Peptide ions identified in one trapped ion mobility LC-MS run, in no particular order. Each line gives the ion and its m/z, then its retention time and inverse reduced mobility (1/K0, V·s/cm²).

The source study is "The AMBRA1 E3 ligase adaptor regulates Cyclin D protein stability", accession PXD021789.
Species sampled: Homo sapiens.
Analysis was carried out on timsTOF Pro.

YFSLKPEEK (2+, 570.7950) RT 11.7 min; 1/K0 = 0.937
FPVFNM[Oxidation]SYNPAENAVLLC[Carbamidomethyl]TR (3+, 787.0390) RT 29.1 min; 1/K0 = 1.025
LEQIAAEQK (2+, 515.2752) RT 6.4 min; 1/K0 = 0.859
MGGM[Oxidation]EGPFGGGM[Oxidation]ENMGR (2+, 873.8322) RT 14.0 min; 1/K0 = 1.059
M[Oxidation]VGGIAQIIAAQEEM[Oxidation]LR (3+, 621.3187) RT 28.5 min; 1/K0 = 0.896
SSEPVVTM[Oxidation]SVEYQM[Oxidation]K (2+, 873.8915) RT 13.2 min; 1/K0 = 1.074
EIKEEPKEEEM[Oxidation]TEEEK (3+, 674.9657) RT 4.6 min; 1/K0 = 0.930
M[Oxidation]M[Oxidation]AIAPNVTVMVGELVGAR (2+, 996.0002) RT 33.5 min; 1/K0 = 1.186
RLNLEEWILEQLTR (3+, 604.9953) RT 37.5 min; 1/K0 = 0.886
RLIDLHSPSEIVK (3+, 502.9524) RT 17.2 min; 1/K0 = 0.870
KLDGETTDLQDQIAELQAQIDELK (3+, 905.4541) RT 34.0 min; 1/K0 = 0.999